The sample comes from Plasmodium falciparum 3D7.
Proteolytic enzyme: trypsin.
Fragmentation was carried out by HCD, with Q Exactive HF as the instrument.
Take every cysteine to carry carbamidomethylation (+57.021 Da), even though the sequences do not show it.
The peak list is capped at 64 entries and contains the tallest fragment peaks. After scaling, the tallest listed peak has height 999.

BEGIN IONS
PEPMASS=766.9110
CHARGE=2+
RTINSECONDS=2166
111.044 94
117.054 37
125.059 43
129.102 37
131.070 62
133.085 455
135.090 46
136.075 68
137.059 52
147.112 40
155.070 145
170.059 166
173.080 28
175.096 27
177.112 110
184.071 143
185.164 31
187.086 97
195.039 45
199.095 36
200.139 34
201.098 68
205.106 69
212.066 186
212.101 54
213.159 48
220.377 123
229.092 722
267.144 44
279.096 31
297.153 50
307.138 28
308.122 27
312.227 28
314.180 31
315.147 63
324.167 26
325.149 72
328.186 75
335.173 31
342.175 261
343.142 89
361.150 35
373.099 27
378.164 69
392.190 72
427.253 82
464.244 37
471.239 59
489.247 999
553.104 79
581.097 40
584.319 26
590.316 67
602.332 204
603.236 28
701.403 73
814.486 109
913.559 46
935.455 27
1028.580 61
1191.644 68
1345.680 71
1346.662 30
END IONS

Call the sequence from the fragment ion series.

Precursor m/z 766.9110, charge 2+, neutral mass 1531.807 Da.

We read the y series from the C-terminus, starting from water plus a proton (19.018):
y1 147.112: +128.094 = K
y3 335.173: +188.061 = a gap (could be G + M, or S + T, in either order)
y4 392.190: +57.017 = G
y5 489.247: +97.057 = P
y6 602.332: +113.085 = L/I
y7 701.403: +99.071 = V
y8 814.486: +113.083 = L/I
y9 913.559: +99.073 = V
y10 1028.580: +115.021 = D
y11 1191.644: +163.064 = Y
Step from the final y ion to the whole peptide (MH+): 341.17 = an unread stretch

Beginning at a proton (1.007), read the b ions from the N-terminus:
b2 229.092: +228.085 = a gap (could be M + P, or N + N, in either order)
b3 342.175: +113.083 = L/I

These steps get as far as [228.085 Da]LYDVLVLPG[188.061 Da]K, leaving the gaps open. Any L could be I.

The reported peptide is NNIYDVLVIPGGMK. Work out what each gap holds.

Gap 228.085 -> NN (228.086)
Gap 188.061 -> GM (188.062)
Peptide mass: 1531.807 Da (calculated).

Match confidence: confident, 99%
Peak annotations:
129.102 y1-H2O
136.075 Y immonium
147.112 y1
185.164 int VL-CO
201.098 a2
212.066 b2-NH3
212.101 int PGG
213.159 int VL
229.092 b2
279.096 int YD
312.227 int VLV
314.180 a3
324.167 b3-H2O
325.149 b3-NH3
328.186 int DVL
335.173 y3
342.175 b3
343.142 int PGGM
378.164 int YDV
392.190 y4
427.253 int DVLV
489.247 y5
602.332 y6
603.236 b5-NH3
701.403 y7
814.486 y8
913.559 y9
1028.580 y10
1191.644 y11